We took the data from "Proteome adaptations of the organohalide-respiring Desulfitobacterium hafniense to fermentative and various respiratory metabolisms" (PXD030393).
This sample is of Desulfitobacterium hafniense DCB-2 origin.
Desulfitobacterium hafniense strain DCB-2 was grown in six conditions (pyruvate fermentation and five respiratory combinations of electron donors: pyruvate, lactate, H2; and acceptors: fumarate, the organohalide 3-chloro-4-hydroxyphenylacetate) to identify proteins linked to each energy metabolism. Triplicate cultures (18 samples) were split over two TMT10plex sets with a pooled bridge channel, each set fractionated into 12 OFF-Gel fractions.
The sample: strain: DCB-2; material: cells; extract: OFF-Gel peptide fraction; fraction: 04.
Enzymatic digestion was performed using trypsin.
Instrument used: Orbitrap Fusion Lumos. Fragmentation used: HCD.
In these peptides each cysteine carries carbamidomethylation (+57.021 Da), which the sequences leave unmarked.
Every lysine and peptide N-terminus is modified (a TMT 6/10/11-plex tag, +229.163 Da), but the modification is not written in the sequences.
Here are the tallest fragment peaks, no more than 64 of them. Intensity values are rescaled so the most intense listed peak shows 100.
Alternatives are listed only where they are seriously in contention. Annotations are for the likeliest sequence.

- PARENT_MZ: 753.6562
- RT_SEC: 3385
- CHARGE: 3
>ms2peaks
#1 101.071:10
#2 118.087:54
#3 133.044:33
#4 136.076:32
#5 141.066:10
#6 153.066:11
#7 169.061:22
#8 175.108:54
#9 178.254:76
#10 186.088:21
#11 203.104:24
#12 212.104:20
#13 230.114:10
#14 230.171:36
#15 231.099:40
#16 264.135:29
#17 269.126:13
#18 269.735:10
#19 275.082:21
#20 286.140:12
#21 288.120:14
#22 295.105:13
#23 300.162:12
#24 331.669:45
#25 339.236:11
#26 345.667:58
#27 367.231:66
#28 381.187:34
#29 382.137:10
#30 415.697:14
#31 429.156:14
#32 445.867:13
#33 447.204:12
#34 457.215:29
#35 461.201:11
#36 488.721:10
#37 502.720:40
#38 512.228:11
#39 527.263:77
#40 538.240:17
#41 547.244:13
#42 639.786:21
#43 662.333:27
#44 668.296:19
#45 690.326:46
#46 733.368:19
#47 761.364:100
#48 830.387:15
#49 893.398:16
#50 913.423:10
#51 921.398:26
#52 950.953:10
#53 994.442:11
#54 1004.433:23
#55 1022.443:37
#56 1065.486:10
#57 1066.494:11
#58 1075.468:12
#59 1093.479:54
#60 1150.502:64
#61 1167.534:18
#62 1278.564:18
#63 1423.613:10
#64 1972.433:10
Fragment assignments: 101.07 (imm. Q); 118.09 (y1); 133.04 (imm. C(cam)); 136.08 (imm. Y); 175.11 (y2); 186.09 (int. GQ); 203.10 (int. TE-CO); 212.10 (int. TAG-H2O); 230.11 (int. TAG); 230.17 (whole tag); 231.10 (int. TE); 264.14 (b2++); 275.08 (int. CGG); 286.14 (y3-H2O); 288.12 (int. TEG); 339.24 (a1); 345.67 (b3++); 367.23 (b1); 381.19 (b4++); 461.20 (b5++); 502.72 (b6-H2O++); 527.26 (b2); 538.24 (b7-H2O++); 547.24 (b7++); 639.79 (b9++); 662.33 (a3); 668.30 (b10++); 690.33 (b3); 733.37 (a4); 761.36 (b4); 893.40 (a5); 921.40 (b5); 994.44 (a6); 1004.43 (b6-H2O); 1022.44 (b6); 1065.49 (a7); 1066.49 (a7 isotope); 1075.47 (b7-H2O); 1093.48 (b7); 1150.50 (b8); 1278.56 (b9)
Sequence: HCYACTAGQGSSCGGATEGV (confident)
PTMs: only the fixed ones; Molecular formula: C86[13C]4H140N27[15N]O34S3; Calculated monoisotopic mass: 2257.9353 Da; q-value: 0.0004; Protein: Radical SAM domain protein (Dhaf_3861, B8FS89); Organism: Desulfitobacterium hafniense; Precursor neutral mass: 2257.947 Da